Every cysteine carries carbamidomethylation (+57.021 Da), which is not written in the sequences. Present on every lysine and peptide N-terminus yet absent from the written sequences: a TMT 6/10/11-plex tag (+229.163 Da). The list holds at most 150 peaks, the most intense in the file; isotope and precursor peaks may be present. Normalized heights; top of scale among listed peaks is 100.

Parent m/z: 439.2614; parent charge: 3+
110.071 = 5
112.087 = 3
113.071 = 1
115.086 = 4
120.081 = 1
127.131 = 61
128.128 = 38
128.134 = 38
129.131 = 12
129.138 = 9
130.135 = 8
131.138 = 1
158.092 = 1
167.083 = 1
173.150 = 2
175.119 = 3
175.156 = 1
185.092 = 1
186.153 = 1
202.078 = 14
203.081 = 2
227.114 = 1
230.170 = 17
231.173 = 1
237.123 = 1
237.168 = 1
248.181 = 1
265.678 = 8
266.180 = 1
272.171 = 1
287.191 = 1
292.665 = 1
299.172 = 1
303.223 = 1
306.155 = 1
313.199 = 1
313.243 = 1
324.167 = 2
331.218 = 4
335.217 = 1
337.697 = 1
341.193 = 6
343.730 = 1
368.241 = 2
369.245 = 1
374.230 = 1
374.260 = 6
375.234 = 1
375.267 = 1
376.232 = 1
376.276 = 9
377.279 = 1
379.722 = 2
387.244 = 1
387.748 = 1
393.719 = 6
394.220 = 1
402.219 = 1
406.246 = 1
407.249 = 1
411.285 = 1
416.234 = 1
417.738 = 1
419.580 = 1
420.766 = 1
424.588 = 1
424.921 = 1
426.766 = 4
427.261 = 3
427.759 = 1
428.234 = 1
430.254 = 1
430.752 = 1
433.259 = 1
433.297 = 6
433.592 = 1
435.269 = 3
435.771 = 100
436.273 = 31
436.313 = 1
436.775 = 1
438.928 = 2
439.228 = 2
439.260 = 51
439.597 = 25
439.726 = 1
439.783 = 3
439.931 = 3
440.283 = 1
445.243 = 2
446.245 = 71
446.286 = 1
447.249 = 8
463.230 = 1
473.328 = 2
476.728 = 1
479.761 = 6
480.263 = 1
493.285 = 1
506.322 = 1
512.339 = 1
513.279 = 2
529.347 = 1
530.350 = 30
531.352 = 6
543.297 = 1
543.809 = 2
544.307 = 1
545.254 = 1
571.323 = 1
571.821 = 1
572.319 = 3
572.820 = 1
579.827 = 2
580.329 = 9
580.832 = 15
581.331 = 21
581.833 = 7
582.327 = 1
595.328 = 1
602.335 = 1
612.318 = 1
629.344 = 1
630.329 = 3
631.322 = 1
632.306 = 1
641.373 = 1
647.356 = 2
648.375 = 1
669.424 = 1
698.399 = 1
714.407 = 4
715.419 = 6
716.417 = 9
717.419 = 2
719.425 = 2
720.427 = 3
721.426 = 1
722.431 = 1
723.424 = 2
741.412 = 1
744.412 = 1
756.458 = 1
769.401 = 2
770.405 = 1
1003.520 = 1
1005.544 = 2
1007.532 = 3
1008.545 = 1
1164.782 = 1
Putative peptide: TDPSRPGK - very strong, 99%
Molecular formula: C51[13C]8H100N14[15N]2O17
Monoisotopic mass: 1314.7661 Da
Precursor error: -2.9 ppm
Share of listed intensity explained: 74%
Bond coverage: 7 of 7
Neutral mass: 1314.762 Da
Specificity: one end was not made by the enzyme
Peaks accounted for: 376.276 y1; 433.297 y2; 530.350 y3; 265.678 y3^2+; 343.730 y4^2+; 387.244 y5^2+; 435.771 y6^2+; 493.285 y7^2+; 331.218 b1; 446.245 b2; 543.297 b3; 630.329 b4; 393.719 b5^2+; 512.339 y3-18; 669.424 y4-17; 335.217 y4-17^2+; 756.458 y5-17; 426.766 y6-18^2+; 427.261 y6-17^2+; 428.234 b2-18; 612.318 b4-18; 769.401 b5-17; 303.223 a1; 602.335 a4; 433.259 prec-18^3+; 439.260 prec^3+; 167.083 internal PS-18; 185.092 internal PS; 341.193 internal PSR; 112.087 imm. R-17; 230.170 tag ion; 127.131 reporter ion; 128.128 reporter ion; 128.134 reporter ion; 129.131 reporter ion; 129.138 reporter ion; 130.135 reporter ion; 131.138 reporter ion; 231.173 tag ion isotope; 266.180 y3^2+ isotope; 377.279 y1 isotope; 387.748 y5^2+ isotope; 394.220 b5^2+ isotope; 427.759 y6-17^2+ isotope; 433.592 prec-18^3+ isotope; 436.273 y6^2+ isotope; 436.775 y6^2+ 2nd isotope; 439.597 prec^3+ isotope; 439.931 prec^3+ 2nd isotope; 447.249 b2 isotope; 531.352 y3 isotope; 770.405 b5-17 isotope

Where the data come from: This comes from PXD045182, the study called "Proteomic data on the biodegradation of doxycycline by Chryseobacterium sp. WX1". Organism: Chryseobacterium sp. P567. Sample details: strain: WX1; material: cells; time: 24 h; medium: doxycycline degradation medium. Enzyme used for proteolysis: trypsin. Instrument used: Orbitrap Exploris 480. Fragmentation used: HCD.